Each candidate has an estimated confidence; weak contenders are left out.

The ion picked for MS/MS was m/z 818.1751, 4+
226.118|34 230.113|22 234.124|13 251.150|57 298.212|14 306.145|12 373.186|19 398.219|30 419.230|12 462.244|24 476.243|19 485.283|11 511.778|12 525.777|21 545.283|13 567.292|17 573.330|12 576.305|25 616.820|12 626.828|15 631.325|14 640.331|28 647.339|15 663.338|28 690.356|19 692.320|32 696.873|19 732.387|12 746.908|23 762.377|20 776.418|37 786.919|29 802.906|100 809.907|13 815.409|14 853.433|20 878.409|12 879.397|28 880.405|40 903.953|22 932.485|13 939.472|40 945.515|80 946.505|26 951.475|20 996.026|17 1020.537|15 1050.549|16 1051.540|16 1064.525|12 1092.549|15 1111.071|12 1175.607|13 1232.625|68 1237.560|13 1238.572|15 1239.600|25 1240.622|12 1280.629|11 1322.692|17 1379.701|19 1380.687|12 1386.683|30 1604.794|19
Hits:
1) GTLKGHNGWVTQIATTPQFPDMILSASRDK	0.90
Molecular formula: C144H229N41O44S | Monoisotopic mass: 3268.6663 Da | Precursor error: +1.5 ppm | Share of listed intensity explained: 48% | Bonds covered: 13 of 29 | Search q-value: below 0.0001 | Source protein: Small ribosomal subunit protein RACK1 (RACK1, P63244) | Position in protein: 9-38 | Order taken from the database: G1-W9, T11-Q12, P17-Q18, P20-D21, M22-I23, A26-K30
Fragment ions:
m/z 802.906: y_14^2
m/z 1232.625: y_11
m/z 939.472: y_17^2
m/z 776.418: y_7
m/z 226.118: PQ internal
m/z 663.338: y_6
m/z 640.331: b_12^2
m/z 576.305: y_5
m/z 903.953: y_16^2
m/z 230.113: TQ internal
m/z 525.777: b_10^2
m/z 951.475: b_9
m/z 853.433: y_15^2
m/z 476.243: b_9^2
m/z 1379.701: y_12
m/z 373.186: PQF internal
m/z 696.873: b_13^2
m/z 1604.794: y_14
m/z 690.356: y_12^2
m/z 996.026: y_18^2
m/z 567.292: b_11-H2O^2
m/z 1051.540: y_19-NH3^2
m/z 1050.549: b_10
m/z 1020.537: y_9
m/z 631.325: b_12-H2O^2
m/z 616.820: y_11^2
m/z 732.387: b_14^2

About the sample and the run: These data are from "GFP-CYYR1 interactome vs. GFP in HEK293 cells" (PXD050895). Taxon: Homo sapiens. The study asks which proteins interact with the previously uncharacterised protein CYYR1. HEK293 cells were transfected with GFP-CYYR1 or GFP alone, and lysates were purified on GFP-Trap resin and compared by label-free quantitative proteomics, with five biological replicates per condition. Proteins were digested with trypsin. How were the spectra acquired? On Q Exactive HF-X, using HCD.